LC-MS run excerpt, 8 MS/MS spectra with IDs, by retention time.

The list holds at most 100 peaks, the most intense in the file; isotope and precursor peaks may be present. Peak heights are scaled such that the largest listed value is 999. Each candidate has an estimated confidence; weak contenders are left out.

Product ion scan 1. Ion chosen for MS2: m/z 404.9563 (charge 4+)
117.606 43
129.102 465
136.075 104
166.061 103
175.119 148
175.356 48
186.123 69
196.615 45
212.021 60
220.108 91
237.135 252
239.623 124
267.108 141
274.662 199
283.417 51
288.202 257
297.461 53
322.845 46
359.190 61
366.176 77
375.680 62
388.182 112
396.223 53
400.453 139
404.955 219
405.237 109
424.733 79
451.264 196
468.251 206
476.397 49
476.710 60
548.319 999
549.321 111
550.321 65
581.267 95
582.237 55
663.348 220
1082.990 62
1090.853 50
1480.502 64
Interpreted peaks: 175.12 is y1 +R; 288.20 is y2 +L; 451.26 is y3 +Y; 548.32 is y4 +P; 274.66 is y4++; 663.35 is y5 +D; 396.22 is y6++ +K; 424.73 is y7++ +G; 468.25 is y8++ +S; 237.14 is b2 +VH; 366.18 is b3 +E; 581.27 is b6 +GTG; 400.45 is prec-H2O++++; 404.96 is prec++++; 186.12 is GK internal; 267.11 is HE internal; 388.18 is SGKD internal; 136.08 is imm Y; 549.32 is y4 M+1; 550.32 is y4 M+2
Proposed peptide: VHEGTGTSGKDPYLR
P(correct): 99%
Observed mass: 1615.796 Da

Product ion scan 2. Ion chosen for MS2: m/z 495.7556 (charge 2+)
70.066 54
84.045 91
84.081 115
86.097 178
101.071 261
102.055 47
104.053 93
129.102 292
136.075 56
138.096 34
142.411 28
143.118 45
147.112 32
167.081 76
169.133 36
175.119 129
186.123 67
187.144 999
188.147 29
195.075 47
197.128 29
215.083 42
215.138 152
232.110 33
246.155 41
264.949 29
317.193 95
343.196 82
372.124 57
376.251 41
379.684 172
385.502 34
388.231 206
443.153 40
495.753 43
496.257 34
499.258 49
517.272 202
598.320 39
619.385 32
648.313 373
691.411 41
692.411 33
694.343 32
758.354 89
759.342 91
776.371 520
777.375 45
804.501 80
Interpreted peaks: 175.12 is y1 +R; 246.16 is y2 +A; 317.19 is y3 +A; 388.23 is y4 +A; 517.27 is y5 +E; 648.31 is y6 +M; 776.37 is y7 +Q; 215.14 is b2 +TI; 343.20 is b3 +Q; 499.26 is y5-H2O; 758.35 is y7-H2O; 759.34 is y7-NH3; 379.68 is y7-H2O++; 197.13 is b2-H2O; 187.14 is a2; 495.75 is prec++; 84.05 is imm E-H2O; 86.10 is imm L/I; 101.07 is imm Q; 102.06 is imm E; 104.05 is imm M; 188.15 is a2 M+1; 496.26 is prec++ M+1; 777.38 is y7 M+1
Proposed peptide: TIQMEAAAR
P(correct): 99%
Observed mass: 989.497 Da

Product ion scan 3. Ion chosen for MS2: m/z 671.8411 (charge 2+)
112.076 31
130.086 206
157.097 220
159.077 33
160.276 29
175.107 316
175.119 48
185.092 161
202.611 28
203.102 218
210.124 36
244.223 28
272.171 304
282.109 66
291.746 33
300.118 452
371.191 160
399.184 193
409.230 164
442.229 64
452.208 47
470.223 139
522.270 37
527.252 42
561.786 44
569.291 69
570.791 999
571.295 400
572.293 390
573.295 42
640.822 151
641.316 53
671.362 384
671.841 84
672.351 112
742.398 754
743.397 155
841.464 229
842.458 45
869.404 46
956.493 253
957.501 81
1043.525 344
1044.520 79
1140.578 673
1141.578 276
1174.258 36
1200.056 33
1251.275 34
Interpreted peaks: 175.12 is y1 +R; 272.17 is y2 +P; 409.23 is y3 +H; 742.40 is y6 +AVY; 841.46 is y7 +V; 956.49 is y8 +D; 1043.53 is y9 +S; 522.27 is y9++; 1140.58 is y10 +P; 570.79 is y10++; 203.10 is b2 +TT; 561.79 is y10-H2O++; 185.09 is b2-H2O; 527.25 is b10-H2O++; 175.11 is a2; 671.84 is prec++; 282.11 is PSD-H2O internal; 300.12 is PSD internal; 399.18 is PSDV internal; 470.22 is PSDVA internal; 569.29 is PSDVAV internal; 571.30 is y10++ M+1; 743.40 is y6 M+1; 957.50 is y8 M+1; 1044.52 is y9 M+1; 1141.58 is y10 M+1
Proposed peptide: TTPSDVAVYHPR
P(correct): 99%
Observed mass: 1341.668 Da

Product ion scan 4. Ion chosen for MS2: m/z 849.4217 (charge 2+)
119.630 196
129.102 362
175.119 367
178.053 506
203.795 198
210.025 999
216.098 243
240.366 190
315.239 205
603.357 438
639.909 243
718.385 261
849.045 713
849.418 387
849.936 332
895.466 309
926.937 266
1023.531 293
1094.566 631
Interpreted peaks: 175.12 is y1 +R; 603.36 is y5; 895.47 is y7 +YE; 1023.53 is y8 +Q; 1094.57 is y9 +A; 216.10 is b2 +SQ; 849.42 is prec++
Proposed peptide: SQQM[Oxidation]LAQYEPLAFR
P(correct): 90%
Observed mass: 1696.829 Da

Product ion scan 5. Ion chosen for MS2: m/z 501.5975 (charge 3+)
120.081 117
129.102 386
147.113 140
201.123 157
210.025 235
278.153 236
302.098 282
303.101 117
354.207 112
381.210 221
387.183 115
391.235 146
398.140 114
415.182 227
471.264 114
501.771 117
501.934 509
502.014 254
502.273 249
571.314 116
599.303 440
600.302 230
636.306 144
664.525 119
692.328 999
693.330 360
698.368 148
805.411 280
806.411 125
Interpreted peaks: 147.11 is y1 +K; 278.15 is y2 +M; 391.24 is y3 +L; 692.33 is y6 +GDE; 805.41 is y7 +L; 599.30 is b6; 698.37 is b7 +V; 129.10 is y1-H2O; 381.21 is b4-H2O; 302.10 is GDE internal; 415.18 is LGDE internal; 303.10 is GDE internal M+1; 600.30 is b6 M+1; 693.33 is y6 M+1; 806.41 is y7 M+1
Proposed peptide: SPLTAEVLGDELMK
P(correct): 90%
Observed mass: 1501.771 Da

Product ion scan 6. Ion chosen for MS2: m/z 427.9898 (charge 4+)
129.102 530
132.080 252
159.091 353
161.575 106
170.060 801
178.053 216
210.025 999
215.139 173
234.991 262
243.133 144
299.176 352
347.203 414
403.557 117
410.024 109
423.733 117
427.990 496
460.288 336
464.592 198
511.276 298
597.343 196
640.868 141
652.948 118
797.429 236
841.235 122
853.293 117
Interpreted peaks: 347.20 is y3 +ATR; 460.29 is y4 +L; 597.34 is y5 +H; 299.18 is y5++; 797.43 is y7 +AE; 640.87 is y11++; 511.28 is y9-H2O++; 423.73 is prec-NH3++++; 427.99 is prec++++; 159.09 is imm W
Proposed peptide: WLELKELAEHLATR
P(correct): 90%
Observed mass: 1707.930 Da

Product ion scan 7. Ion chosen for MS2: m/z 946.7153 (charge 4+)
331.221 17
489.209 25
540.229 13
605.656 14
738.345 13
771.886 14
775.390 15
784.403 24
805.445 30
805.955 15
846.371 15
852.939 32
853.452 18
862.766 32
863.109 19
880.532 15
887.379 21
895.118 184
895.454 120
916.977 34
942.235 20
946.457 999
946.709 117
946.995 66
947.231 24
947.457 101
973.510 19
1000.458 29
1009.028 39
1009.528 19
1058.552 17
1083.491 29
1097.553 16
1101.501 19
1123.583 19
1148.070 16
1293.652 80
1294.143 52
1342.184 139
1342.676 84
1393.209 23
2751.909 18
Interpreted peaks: 331.22 is y2 +RR; 784.40 is y13++; 852.94 is y14++ +H; 916.98 is y15++ +Q; 973.51 is y16++ +L; 1009.03 is y17++ +A; 1058.55 is y18++ +V; 1293.65 is y22++; 862.77 is y22+++; 1342.18 is y23++ +P; 895.12 is y23+++; 489.21 is b4; 887.38 is b7 +PWD; 1000.46 is b8 +I; 1101.50 is b9 +T; 1083.49 is b9-H2O; 946.71 is prec++++; 895.45 is y23+++ M+1; 1009.53 is y17++ M+1; 1294.14 is y22++ M+1; 1342.68 is y23++ M+1
Proposed peptide: YTHSPWDITPPEDEVALQHASEIFNAYVLERR
P(correct): 90%
Observed mass: 3782.832 Da

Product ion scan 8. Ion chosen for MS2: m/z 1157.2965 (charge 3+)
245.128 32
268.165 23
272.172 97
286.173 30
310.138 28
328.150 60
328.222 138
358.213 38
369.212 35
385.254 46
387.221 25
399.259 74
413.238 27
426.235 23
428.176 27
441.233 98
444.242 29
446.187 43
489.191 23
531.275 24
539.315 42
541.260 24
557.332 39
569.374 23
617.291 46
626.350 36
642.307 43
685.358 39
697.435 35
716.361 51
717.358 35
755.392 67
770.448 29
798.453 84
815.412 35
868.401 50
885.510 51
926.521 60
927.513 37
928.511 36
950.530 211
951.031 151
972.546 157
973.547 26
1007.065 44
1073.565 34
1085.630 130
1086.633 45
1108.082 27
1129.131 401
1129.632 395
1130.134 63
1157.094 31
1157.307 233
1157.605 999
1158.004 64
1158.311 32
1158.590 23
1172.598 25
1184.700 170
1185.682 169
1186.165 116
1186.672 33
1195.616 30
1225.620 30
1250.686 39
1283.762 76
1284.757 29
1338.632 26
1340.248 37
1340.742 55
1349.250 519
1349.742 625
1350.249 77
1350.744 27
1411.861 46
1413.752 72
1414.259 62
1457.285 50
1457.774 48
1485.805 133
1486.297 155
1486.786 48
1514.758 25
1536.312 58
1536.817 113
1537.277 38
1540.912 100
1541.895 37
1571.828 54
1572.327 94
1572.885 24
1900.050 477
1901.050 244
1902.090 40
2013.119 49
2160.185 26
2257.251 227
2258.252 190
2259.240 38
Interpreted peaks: 272.17 is y2 +PR; 385.25 is y3 +L; 569.37 is y5 +LA; 697.44 is y7 +GA; 885.51 is y9 +ST; 972.55 is y10 +S; 1085.63 is y11 +L; 1184.70 is y12 +V; 1283.76 is y13 +V; 1411.86 is y14 +K; 1540.91 is y15 +E; 1900.05 is y18 +PFD; 950.53 is y18++; 2013.12 is y19 +L; 1007.07 is y19++; 2160.19 is y20 +F; 2257.25 is y21 +P; 1129.13 is y21++; 1185.68 is y22++ +L; 1349.25 is y25++ +PTE; 1413.75 is y26++ +E; 1457.29 is y27++ +S; 1485.81 is y28++ +G; 1536.31 is y29++ +T; 1571.83 is y30++ +A; 328.22 is b3 +TII; 399.26 is b4 +A; 557.33 is b6 +TG; 1340.25 is y25-H2O++; 539.32 is b6-H2O; 626.35 is b7-H2O; 755.39 is b8-H2O; 1195.62 is b12-H2O; 245.13 is PF internal; 268.17 is IAT-H2O internal; 286.17 is IAT internal; 310.14 is EPT-H2O internal; 328.15 is EPT internal; 358.21 is LPF internal; 387.22 is VLSS internal; 441.23 is PTEL internal; 617.29 is PFDEK internal; 685.36 is PTELPF internal; 716.36 is PFDEKV internal; 717.36 is PFLPFD internal; 951.03 is y18++ M+1; 973.55 is y10 M+1; 1086.63 is y11 M+1; 1129.63 is y21++ M+1; 1130.13 is y21++ M+2; 1284.76 is y13 M+1; 1340.74 is y25-H2O++ M+1; 1349.74 is y25++ M+1; 1350.25 is y25++ M+2; 1350.74 is y25++ M+3; 1414.26 is y26++ M+1; 1486.30 is y28++ M+1; 1486.79 is y28++ M+2; 1536.82 is y29++ M+1; 1572.33 is y30++ M+1; 1901.05 is y18 M+1; 2258.25 is y21 M+1; 2259.24 is y21 M+2
Proposed peptide: TIIATGSEPTELPFLPFDEKVVLSSTGALALPR
P(correct): 99%
Observed mass: 3468.868 Da

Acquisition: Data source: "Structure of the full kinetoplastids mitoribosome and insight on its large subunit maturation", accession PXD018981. Species in the dataset: Leishmania tarentolae and Trypanosoma cruzi cruzi. Cryo-EM study of mitoribosomes purified from the kinetoplastid parasites Leishmania tarentolae and Trypanosoma cruzi. Proteomics of the purified mitoribosome samples identifies their protein composition. The two species are analysed separately, without a treatment comparison. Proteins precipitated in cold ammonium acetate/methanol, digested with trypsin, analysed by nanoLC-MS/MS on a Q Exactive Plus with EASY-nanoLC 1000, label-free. enzyme=trypsin.